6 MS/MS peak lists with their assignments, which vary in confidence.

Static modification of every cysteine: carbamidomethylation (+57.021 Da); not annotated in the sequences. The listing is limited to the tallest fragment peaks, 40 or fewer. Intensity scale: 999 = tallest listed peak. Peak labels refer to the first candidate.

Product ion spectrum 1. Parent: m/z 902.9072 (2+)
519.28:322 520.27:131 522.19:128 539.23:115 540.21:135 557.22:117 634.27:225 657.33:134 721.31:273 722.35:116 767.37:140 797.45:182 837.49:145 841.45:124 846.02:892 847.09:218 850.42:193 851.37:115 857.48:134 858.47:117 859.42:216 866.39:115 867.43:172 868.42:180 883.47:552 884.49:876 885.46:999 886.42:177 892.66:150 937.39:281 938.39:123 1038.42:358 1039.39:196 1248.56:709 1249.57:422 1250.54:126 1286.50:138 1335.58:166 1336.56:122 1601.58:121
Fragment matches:
  519.28 y5
  520.27 y5 13C
  539.23 b6-H2O
  540.21 b6-NH3
  557.22 b6
  634.27 y6
  721.31 y7
  722.35 y7 13C
  767.37 b8
  797.45 y16++
  846.02 y17++
  850.42 y8 or b9-H2O
  868.42 b9
  937.39 y9
  1038.42 y10
  1039.39 y10 13C
  1248.56 y12
  1249.57 y12 13C
  1286.50 b13
  1335.58 y13
  1336.56 y13 13C
  1601.58 b16
Assignment: NPGNSSPITSESN(+0.98)SIDGK (firm)
Matched intensity: 55%
Bond coverage: 10 of 17
Observed mass: 1803.800 Da

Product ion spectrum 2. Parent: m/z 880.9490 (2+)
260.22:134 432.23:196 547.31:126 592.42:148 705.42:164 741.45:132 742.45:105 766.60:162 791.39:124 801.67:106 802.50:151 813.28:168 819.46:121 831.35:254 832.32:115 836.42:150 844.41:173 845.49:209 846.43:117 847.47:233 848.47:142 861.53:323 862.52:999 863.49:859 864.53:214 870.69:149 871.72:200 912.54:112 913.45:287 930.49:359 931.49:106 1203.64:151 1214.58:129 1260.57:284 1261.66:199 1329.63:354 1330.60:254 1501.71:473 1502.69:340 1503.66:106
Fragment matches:
  260.22 y2
  432.23 y4
  547.31 y5
  766.60 y15++
  802.50 y7
  813.28 b10-H2O
  831.35 b10
  832.32 b10 13C
  836.42 y17-H2O++
  845.49 y17++
  912.54 y8-H2O
  913.45 y8-NH3
  930.49 y8
  931.49 y8 13C
  1203.64 y11
  1214.58 b13
  1260.57 y12
  1261.66 y12 13C
  1329.63 b14
  1330.60 b14 13C
  1501.71 b16
  1502.69 b16 13C
Assignment: ASATGLGGTDQK(+14.02)IDGDLK (fair); else ASATGLGGTDQKID(+14.02)GDLK (speculative)
Observed mass: 1759.883 Da

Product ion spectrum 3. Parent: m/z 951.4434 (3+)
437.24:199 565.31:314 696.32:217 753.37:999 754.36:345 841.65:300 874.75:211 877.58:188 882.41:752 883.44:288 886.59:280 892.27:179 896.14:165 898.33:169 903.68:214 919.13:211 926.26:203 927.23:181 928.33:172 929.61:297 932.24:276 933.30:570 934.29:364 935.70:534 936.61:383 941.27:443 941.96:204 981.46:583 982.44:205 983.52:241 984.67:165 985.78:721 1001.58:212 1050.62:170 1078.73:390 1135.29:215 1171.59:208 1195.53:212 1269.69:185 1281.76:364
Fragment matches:
  437.24 y3
  565.31 y4
  696.32 y5
  753.37 y6
  754.36 y6 13C
  877.58 b17-H2O++
  882.41 y7
  883.44 y7 13C
  886.59 b17++
  926.26 y16++
  935.70 b18++
  981.46 y8
  982.44 y8 13C
  983.52 b10-H2O
  984.67 b10-H2O 13C
  985.78 b19++
  1001.58 b10
  1078.73 b21++
  1135.29 b22-H2O++
  1171.59 b12
  1195.53 y10
  1281.76 b24++
Assignment: EGVITVEDGTGLQDELDVVEGMQFDR selected as M+1 (fair); else EGVITVEDGTGLQ(+0.98)DELDVVEGMQFDR (speculative)
Observed mass: 2851.308 Da (M+1 peak)

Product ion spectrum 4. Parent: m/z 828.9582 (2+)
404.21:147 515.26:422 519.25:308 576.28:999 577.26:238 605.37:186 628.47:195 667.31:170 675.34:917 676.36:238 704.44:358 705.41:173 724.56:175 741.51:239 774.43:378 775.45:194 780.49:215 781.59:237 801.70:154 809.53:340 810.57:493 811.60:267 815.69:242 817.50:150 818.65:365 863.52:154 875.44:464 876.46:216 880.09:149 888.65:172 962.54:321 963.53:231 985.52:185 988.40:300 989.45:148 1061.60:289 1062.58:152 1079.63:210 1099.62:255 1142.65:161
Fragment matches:
  515.26 y4
  628.47 y5
  724.56 y6-NH3
  741.51 y6
  985.52 y8
  1099.62 y9
  1142.65 b10
Assignment: SVEELNTE(+14.02)LLNLLR (tentative)
Observed mass: 1655.902 Da

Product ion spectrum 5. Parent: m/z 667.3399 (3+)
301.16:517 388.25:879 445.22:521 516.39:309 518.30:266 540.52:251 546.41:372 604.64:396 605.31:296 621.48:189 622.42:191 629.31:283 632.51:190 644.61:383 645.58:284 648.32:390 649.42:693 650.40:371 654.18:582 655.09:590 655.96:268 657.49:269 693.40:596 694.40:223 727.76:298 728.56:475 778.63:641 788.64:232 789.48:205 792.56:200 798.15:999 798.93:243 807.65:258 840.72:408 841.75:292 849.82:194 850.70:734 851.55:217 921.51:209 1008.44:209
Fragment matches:
  301.16 y3
  388.25 y4
  445.22 y5
  518.30 b4
  540.52 b9++
  546.41 y6 or y11++
  604.64 b10++
  654.18 b11++
  693.40 y7
  694.40 y7 13C
  727.76 b12++
  778.63 b13++
  792.56 y8
  798.15 b14-H2O++
  850.70 b15++
  921.51 y9
  1008.44 b8
Assignment: (+42.01)-FLSQPFFVAEVFTGSPGK (fair)
Observed mass: 1998.998 Da

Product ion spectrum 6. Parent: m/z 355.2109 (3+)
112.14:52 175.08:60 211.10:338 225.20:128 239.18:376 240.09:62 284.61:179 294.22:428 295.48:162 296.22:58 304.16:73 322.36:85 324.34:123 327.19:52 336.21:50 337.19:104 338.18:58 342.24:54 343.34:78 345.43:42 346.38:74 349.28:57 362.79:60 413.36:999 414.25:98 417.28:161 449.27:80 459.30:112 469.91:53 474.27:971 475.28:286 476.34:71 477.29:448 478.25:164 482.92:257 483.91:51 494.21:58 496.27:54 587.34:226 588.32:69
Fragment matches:
  175.08 y1
  211.10 a2
  239.18 b2 or b4++
  294.22 y5++
  304.16 y2
  324.34 b6++
  362.79 y6++
  413.36 y7++
  417.28 y3
  459.30 b4-H2O
  469.91 y8++
  474.27 y4
  475.28 y4 13C
  477.29 b4
  478.25 b4 13C
  587.34 y5
  588.32 y5 13C
Assignment: (+26.02)-VLTHLGLER (fair)
Observed mass: 1062.611 Da

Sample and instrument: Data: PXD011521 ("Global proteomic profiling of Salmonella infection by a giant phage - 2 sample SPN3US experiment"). Cells pelleted and boiled in SDS buffer; SDS-PAGE with six gel slices per lane; TCEP reduction, iodoacetamide alkylation, trypsin digestion; label-free HPLC-ESI-MS/MS on an LTQ Orbitrap Velos Pro. Digested with trypsin. Recorded on LTQ Orbitrap Velos. Low-resolution MS/MS; allow 0.5 m/z on fragment masses.